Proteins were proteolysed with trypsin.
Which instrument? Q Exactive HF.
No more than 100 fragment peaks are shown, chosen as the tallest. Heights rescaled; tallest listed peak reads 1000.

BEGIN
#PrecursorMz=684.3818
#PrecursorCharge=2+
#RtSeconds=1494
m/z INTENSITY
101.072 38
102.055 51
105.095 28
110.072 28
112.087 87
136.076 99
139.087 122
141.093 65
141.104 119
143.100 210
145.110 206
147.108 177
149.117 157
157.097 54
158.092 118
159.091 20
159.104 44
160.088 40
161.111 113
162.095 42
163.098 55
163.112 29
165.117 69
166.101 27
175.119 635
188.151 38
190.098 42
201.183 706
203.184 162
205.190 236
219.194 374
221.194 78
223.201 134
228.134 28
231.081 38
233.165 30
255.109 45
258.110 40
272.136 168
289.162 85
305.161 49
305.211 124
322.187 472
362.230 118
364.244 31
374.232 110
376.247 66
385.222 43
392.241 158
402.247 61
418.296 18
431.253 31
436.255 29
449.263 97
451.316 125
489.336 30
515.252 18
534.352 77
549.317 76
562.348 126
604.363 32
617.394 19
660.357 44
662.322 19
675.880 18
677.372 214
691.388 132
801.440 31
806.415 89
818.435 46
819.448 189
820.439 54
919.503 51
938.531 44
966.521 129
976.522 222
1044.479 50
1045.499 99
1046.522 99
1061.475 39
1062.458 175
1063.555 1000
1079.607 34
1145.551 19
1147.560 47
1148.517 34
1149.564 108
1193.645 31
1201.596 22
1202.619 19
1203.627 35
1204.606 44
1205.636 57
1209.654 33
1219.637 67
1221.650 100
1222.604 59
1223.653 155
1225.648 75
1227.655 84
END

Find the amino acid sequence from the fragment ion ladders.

Converting the precursor at m/z 684.3818 (2+) to neutral mass gives 1366.749 Da.

For the y series, read from the C-terminus and start from water plus a proton (19.018):
y1 175.119: +156.101 = R
y2 289.162: +114.043 = N
y3 402.247: +113.085 = L/I
y4 549.317: +147.070 = F
y5 677.372: +128.055 = Q
y6 806.415: +129.043 = E
y7 919.503: +113.088 = L/I
y8 976.522: +57.019 = G
The whole peptide (MH+) lies 391.23 above the last y ion, matching S with the terminal +304.21

Beginning at a proton (1.007), read the b ions from the N-terminus:
b1 392.241: +391.234 = S with the terminal +304.21
b2 449.263: +57.022 = G
b3 562.348: +113.085 = L/I
b4 691.388: +129.040 = E
b5 819.448: +128.060 = Q
b6 966.521: +147.073 = F
b7 1079.607: +113.086 = L/I
b8 1193.645: +114.038 = N
From the final b ion to the whole peptide (MH+ minus water): 156.10 = R

The matched sequence, [iTRAQ8plex]-SGLEQFINR, has a theoretical mass of 1366.751 Da. The masses do not tell L from I, so that choice is not read from the ladders.

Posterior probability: 0.99
Fragment annotation:
y1 175.119
y2 289.162
y3 402.247
y4 549.317
y5 677.372
y6 806.415
y7 919.503
y8 976.522
b1 392.241
b2 449.263
b3 562.348
b4 691.388
b5 819.448
b6 966.521
b7 1079.607
b8 1193.645
y1-NH3 158.092
y2-NH3 272.136
y3-NH3 385.222
y5-NH3 660.357
b2-H2O 431.253
b5-H2O 801.440
a1 364.244
a3 534.352
a6 938.531
precursor-NH3++ 675.880
imm. Q 101.072
imm. E 102.055
imm. R-NH3 112.087
whole tag 305.211